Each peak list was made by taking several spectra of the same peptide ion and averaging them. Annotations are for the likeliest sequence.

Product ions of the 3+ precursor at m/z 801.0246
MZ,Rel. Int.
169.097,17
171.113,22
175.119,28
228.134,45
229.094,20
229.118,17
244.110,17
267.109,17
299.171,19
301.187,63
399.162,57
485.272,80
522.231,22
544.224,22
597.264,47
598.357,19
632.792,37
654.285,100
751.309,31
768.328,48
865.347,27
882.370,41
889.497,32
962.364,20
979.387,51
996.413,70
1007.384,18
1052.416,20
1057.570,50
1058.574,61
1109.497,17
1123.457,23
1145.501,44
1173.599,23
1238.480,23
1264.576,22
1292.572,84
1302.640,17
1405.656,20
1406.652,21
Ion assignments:
399.162,y3 +HEN
597.264,y5 +PT
654.285,y6 +G
768.328,y7 +N
882.370,y8 +N
996.413,y9 +N
1109.497,y10 +I
171.113,b2 +LG
1145.501,b10
1292.572,b11 +F
1405.656,b12 +I
865.347,y8-NH3
1264.576,a11
228.134,int. IN
229.094,int. NN
244.110,int. GW
267.109,int. HE
544.224,int. QYHD
1406.652,b12 M+1
Possible identities: {"LGWSQYHDTGFINNNGPTHEN": 0.99}
Calculated mass: 2400.0519 Da; Bonds covered: 9 of 20; From protein: Outer membrane protein A (ompA, P0A910); Location: 34-54; Protein's organism: Escherichia coli; Residues whose order the peaks leave open: L1-G2, W3-G10, P17-T18, H19-N21

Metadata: Species of origin: Escherichia coli. Fragmentation: HCD.